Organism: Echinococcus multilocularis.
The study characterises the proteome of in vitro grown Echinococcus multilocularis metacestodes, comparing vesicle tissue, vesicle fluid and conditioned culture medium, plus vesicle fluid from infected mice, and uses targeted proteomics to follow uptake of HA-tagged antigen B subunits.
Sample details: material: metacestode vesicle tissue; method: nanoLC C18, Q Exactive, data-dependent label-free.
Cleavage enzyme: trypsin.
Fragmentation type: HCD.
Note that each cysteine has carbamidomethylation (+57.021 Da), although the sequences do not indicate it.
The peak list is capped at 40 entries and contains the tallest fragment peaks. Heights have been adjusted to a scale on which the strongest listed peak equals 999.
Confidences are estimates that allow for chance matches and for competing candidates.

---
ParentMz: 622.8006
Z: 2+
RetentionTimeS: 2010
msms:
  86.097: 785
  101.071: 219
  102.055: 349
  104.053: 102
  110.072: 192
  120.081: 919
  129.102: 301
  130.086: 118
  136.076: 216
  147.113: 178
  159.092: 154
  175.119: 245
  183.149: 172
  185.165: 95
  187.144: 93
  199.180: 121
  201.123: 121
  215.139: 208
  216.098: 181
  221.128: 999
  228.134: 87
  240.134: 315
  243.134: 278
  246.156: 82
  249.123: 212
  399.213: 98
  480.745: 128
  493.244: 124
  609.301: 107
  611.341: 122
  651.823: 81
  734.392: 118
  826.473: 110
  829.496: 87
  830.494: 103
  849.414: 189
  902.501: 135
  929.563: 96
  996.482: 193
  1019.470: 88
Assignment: TFFDLQCSVK
Match confidence: very strong
Modifications: only the fixed ones
Elemental formula: C56H85N13O17S
Matched intensity: 51%
Assignments:
mz,ion
86.097,L/I immonium
101.071,Q immonium
120.081,F immonium
129.102,y1-H2O+
130.086,y1-NH3+
147.113,y1+
221.128,a2+
249.123,b2+
493.244,y4+
734.392,y6+
849.414,y7+
996.482,y8+